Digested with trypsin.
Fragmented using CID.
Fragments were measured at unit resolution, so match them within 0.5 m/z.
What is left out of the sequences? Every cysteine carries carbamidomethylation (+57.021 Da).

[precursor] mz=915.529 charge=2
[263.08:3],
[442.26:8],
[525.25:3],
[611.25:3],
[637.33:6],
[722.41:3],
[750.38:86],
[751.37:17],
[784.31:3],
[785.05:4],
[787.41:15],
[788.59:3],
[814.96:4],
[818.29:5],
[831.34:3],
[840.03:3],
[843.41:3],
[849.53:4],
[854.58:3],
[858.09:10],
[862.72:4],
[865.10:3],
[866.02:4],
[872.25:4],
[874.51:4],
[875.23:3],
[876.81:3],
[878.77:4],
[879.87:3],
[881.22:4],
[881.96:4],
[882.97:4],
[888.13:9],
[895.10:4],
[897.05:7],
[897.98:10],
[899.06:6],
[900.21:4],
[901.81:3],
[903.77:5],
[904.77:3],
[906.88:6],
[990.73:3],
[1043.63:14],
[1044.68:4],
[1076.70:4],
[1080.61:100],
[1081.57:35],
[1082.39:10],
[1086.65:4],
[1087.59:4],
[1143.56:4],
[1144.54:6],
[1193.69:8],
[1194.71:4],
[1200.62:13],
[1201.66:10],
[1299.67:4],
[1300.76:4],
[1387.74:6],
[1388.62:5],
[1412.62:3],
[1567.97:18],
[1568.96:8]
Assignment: AVPQAAVLPPVPGATVVPF, 30%
Neutral mass: 1829.043 Da
Peak labels:
263.08	y_2
637.33	b_7
722.41	a_8
750.38	b_8
751.37	b_8 iso1
787.41	y_8
788.59	y_8 iso1
1043.63	b_11
1044.68	b_11 iso1
1080.61	y_11
1081.57	y_11 iso1
1193.69	y_12
1194.71	y_12 iso1
1567.97	b_17
1568.96	b_17 iso1